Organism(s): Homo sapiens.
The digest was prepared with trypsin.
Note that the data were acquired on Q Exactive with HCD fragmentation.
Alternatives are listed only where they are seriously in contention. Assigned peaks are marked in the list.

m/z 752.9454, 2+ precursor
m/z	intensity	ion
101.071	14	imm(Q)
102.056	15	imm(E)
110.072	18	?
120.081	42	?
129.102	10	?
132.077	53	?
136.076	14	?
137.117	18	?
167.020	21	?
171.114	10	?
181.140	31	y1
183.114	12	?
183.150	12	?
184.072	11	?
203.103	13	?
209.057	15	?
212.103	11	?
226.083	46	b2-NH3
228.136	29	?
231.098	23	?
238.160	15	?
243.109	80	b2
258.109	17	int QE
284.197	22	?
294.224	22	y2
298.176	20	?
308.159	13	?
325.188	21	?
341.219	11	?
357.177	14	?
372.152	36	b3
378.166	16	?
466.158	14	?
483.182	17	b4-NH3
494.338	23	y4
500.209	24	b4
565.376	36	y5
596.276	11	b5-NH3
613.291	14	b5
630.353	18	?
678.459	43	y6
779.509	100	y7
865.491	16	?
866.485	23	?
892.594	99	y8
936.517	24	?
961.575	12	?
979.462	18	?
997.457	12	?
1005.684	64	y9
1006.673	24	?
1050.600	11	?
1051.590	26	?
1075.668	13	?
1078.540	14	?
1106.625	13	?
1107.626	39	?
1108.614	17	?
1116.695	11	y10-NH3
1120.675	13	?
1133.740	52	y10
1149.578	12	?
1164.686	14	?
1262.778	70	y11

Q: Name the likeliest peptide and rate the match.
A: NQEQLLTLASILR(+6.02) (99%)